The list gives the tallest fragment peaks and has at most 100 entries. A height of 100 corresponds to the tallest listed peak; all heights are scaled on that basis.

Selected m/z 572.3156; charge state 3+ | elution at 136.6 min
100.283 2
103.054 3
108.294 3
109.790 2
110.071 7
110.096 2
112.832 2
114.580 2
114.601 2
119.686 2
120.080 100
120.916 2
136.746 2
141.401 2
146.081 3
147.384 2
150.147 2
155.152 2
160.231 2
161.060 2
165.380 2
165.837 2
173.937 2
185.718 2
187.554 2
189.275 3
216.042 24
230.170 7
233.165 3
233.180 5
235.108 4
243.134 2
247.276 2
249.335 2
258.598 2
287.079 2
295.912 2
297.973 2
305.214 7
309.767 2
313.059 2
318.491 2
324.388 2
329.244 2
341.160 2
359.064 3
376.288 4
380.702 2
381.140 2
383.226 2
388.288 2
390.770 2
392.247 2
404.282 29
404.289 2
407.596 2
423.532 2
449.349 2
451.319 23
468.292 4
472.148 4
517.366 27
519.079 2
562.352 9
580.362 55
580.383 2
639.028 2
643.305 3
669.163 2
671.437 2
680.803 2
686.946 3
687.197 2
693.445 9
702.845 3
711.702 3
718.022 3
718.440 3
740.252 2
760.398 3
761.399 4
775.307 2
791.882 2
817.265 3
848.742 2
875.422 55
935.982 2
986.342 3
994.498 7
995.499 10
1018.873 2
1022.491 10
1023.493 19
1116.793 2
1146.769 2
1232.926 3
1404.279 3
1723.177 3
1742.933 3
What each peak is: immonium F = 120.080 | immonium Y(ph) = 216.042 | int. IE = 243.134 | whole tag = 305.214 | int. Y[+79.9663]D = 359.064 | a(1) = 376.288 | b(1) = 404.282 | y(1) = 451.319 | int. IY[+79.9663]D = 472.148 | b(2) = 517.366 | y(2)-H2O = 562.352 | y(2) = 580.362 | y(3) = 693.445 | b(3) = 760.398 | b(4) = 875.422 | a(5) = 994.498 | b(5) = 1022.491
What it could be:
1. [+304.2071]-VIY[+79.9663]DFIEK[+304.2071]: near certain, 99%
Formula: C66[13C]14H126N11[15N]4O23P
Calculated monoisotopic mass: 1713.9240 Da
Precursor error: +0.6 ppm
Matched intensity: 61%
Bond coverage: 7 of 7
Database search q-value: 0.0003
Species: Homo sapiens
Measured neutral mass: 1713.925 Da
Order not fixed by the main ion series: none

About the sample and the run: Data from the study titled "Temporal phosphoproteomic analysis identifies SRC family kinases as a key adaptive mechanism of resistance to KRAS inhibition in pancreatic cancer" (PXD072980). Species of origin: Homo sapiens. Conditions of this sample: strain: SW1990; material: pancreatic cancer cells. The proteins underwent trypsin digestion. Mass spectrometer: Orbitrap Exploris 480. Fragmentation method: HCD.